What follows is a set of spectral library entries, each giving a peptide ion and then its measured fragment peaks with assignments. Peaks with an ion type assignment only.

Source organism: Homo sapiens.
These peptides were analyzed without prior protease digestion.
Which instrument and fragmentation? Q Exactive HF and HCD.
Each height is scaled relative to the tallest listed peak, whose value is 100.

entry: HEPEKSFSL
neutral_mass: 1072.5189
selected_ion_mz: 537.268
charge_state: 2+
mz_array: [84.045, 84.081, 86.097, 102.055, 110.072, 120.081, 132.102, 201.124, 207.113, 219.134, 227.103, 235.108, 239.114, 249.099, 267.109, 345.665, 355.198, 442.230, 581.330, 589.299, 676.330, 789.412, 807.426, 918.457]
intensity_array: [5, 16, 33, 9, 56, 15, 11, 24, 10, 17, 11, 6, 52, 33, 100, 6, 19, 10, 11, 10, 7, 6, 53, 5]
ann: ["imm E-H2O", "imm K-NH3", "imm L/I", "imm E", "imm H", "imm F", "y(1)", "y(2)-H2O", "int. SF-CO", "y(2)", "int. EP", "int. SF", "a(2)", "b(2)-H2O", "b(2)", "b(6)-H2O 2+", "int. PEK", "int. PEKS", "y(5)", "int. PEKSF", "int. PEKSFS", "y(7)-H2O", "y(7)", "y(8)-H2O"]
Chance of being right: 0.99